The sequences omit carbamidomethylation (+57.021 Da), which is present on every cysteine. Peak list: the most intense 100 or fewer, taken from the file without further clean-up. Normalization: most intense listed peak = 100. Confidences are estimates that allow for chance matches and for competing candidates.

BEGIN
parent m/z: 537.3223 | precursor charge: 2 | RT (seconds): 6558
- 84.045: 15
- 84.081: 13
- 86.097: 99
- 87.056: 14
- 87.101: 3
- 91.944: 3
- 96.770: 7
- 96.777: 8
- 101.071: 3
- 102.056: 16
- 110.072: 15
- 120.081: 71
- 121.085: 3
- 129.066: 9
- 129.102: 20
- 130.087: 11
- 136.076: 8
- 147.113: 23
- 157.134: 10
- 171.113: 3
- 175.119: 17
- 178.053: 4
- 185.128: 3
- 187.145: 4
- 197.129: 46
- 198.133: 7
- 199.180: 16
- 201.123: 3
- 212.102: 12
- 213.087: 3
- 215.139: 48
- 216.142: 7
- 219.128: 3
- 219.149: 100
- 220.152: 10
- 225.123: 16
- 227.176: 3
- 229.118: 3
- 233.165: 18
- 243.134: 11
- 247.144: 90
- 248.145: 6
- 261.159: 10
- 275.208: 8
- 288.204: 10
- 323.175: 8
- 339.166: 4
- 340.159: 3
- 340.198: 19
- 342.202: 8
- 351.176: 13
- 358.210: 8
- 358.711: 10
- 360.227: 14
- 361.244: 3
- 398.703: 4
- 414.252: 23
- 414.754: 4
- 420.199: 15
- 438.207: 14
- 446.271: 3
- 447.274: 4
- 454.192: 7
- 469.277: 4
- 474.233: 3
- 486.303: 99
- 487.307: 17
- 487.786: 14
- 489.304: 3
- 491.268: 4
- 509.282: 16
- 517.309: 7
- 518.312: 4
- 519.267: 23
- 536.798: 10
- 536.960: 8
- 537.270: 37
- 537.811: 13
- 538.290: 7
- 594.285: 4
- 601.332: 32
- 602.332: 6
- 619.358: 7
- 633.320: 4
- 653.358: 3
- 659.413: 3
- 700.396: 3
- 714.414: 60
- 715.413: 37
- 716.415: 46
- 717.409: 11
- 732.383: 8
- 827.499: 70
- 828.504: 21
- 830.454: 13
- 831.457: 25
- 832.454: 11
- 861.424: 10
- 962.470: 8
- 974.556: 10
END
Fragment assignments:
- y1 +K, 147.113
- y2 +K, 275.208
- y4 +PN, 486.303
- y5 +D, 601.332
- y6 +I, 714.414
- y7 +I, 827.499
- y7^2, 414.252
- y8^2 +F, 487.786
- b2 +VF, 247.144
- b3 +I, 360.227
- y1-H2O, 129.102
- y1-NH3, 130.087
- y4-NH3, 469.277
- a2, 219.149
- int II-CO, 199.180
- int ID-CO, 201.123
- int PN, 212.102
- int DP, 213.087
- int II, 227.176
- int ID, 229.118
- int FI-CO, 233.165
- int FI, 261.159
- int PNK, 340.198
- int IID, 342.202
- imm K-NH3, 84.081
- imm L/I, 86.097
- imm N, 87.056
- imm F, 120.081
- imm L/I M+1, 87.101
- imm F M+1, 121.085
- a2 M+1, 220.152
- b2 M+1, 248.145
- y7^2 M+1, 414.754
- y4 M+1, 487.307
- y5 M+1, 602.332
- y6 M+1, 715.413
- y7 M+1, 828.504
Peptide matches: {"VFIIDPNKK": "near certain"}
PTMs: none; Calculated monoisotopic mass: 1072.6281 Da; Mass error: +1.8 ppm; Cleavages seen: 7 of 8; Precursor neutral mass: 1072.630 Da; Order not shown by the fragments: P6-N7

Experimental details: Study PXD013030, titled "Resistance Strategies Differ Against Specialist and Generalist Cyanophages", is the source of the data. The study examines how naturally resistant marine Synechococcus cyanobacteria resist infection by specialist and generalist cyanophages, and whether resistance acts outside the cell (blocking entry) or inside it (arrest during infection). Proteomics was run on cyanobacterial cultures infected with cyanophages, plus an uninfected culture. The sample: organism: Synechococcus; treatment: cyanophage infection. The digesting enzyme was trypsin. Note that the data were acquired on Q Exactive with HCD fragmentation.